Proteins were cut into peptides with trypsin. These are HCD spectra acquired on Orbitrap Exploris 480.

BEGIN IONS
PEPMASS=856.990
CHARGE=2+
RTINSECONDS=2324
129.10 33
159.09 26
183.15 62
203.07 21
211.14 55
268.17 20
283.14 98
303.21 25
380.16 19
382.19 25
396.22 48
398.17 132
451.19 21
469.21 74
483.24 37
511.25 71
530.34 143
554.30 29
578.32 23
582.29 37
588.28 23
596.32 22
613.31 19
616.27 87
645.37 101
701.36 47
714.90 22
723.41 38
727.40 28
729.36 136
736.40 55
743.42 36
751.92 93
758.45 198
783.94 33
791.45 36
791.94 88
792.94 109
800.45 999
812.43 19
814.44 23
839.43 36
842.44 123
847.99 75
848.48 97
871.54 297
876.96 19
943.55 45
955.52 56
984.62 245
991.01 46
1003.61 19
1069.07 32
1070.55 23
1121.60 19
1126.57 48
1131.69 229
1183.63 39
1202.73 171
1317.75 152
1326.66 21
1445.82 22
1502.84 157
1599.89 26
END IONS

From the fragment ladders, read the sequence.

The precursor is at m/z 856.990, its charge is 2+, and its neutral mass is 1711.965 Da.

y-ion series, C-terminus onward, starting at 19.018 (water plus a proton):
y2 303.21: +284.19 = maybe K + R; order not shown
y4 530.34: +227.13 = maybe A + R, or L/I + N, or Q + V; order not shown
y5 645.37: +115.03 = D
y6 758.45: +113.08 = L/I
y7 871.54: +113.09 = L/I
y8 984.62: +113.08 = L/I
y9 1131.69: +147.07 = F
y10 1202.73: +71.04 = A
y11 1317.75: +115.02 = D
y12 1445.82: +128.07 = Q
y13 1502.84: +57.02 = G
y14 1599.89: +97.05 = P
Remaining mass between the last y ion and MH+: 113.08 = L/I

In the b series, reading runs from the N-terminus and begins at a proton (1.007):
b2 211.14: +210.13 = maybe L/I + P; order not shown
b3 268.17: +57.03 = G
b4 396.22: +128.05 = Q
b5 511.25: +115.03 = D
b6 582.29: +71.04 = A
b7 729.36: +147.07 = F
b8 842.44: +113.08 = L/I
b9 955.52: +113.08 = L/I
b11 1183.63: +228.11 = maybe D + L/I, or E + V, or M + P; order not shown

Combined: LPGQDAFLLLD[227.13][284.19]. These steps give only the mass of each gap. I and L are not distinguished.

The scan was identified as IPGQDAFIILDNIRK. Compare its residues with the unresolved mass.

The gap of 227.13 is NI, calculated 227.127.
The gap of 284.19 is RK, calculated 284.196.
Calculated mass 1711.962 Da; observed 1711.965 Da.

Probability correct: 99%
Explained peaks: 800.45 (y14²⁺); 871.54 (y7); 984.62 (y8); 1131.69 (y9); 758.45 (y6); 1202.73 (y10); 1502.84 (y13); 1317.75 (y11); 530.34 (y4); 729.36 (b7); 398.17 (internal PGQD); 842.44 (b8); 645.37 (y5); 283.14 (internal PGQ); 848.48 (p-NH3²⁺); 751.92 (y13²⁺); 791.94 (y14-NH3²⁺); 616.27 (internal PGQDAF); 847.99 (p-H2O²⁺); 469.21 (internal PGQDA); 511.25 (b5); 183.15 (a2); 955.52 (b9); 211.14 (b2); 396.22 (b4); 701.36 (a7); 1183.63 (b11); 723.41 (y12²⁺); 582.29 (b6); 791.45 (y14-H2O²⁺); 129.10 (y1-H2O); 783.94 (b14²⁺); 554.30 (a6); 1599.89 (y14); 303.21 (y2); 814.44 (a8); 1445.82 (y12); 714.90 (y12-NH3²⁺); 268.17 (b3)